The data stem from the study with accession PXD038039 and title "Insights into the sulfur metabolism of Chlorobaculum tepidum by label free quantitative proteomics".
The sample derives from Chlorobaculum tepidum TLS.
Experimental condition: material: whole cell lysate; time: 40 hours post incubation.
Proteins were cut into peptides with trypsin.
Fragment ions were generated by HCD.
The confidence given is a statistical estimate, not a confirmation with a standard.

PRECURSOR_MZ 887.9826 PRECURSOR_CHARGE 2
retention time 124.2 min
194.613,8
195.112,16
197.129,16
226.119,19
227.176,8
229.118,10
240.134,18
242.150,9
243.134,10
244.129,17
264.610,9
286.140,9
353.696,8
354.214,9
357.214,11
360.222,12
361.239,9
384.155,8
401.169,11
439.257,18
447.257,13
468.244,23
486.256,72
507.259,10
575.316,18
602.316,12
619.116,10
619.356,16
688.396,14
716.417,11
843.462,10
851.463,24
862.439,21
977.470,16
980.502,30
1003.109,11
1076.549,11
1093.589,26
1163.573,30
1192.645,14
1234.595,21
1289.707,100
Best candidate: LDKEPVIEYLQSNVK (99%)
Modifications: none; Calculated monoisotopic mass: 1773.9513 Da; Matched intensity: 61%; Backbone bonds with an ion: 11 of 14; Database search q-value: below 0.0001; Stretches of unproven order: L1-D2, N13-K15
Interpreted peaks:
m/z 1289.707: y11
m/z 486.256: b4
m/z 980.502: y8
m/z 1093.589: y9
m/z 851.463: y7
m/z 468.244: b4-H2O
m/z 439.257: int(EPVI)
m/z 575.316: y5
m/z 244.129: int(DK)
m/z 197.129: int(PV)
m/z 1192.645: y10
m/z 688.396: y6
m/z 447.257: y4
m/z 602.316: int(PVIEY)
m/z 360.222: y3
m/z 357.214: b3
m/z 1076.549: y9-NH3
m/z 243.134: int(IE)
m/z 229.118: b2
m/z 242.150: int(LQ)
Likely interfering peptide: ASGVNLASVDAGDFTPVR/2 at m/z 888.45, with y5 619.356, y8 862.439, y9 977.470, y11 1163.573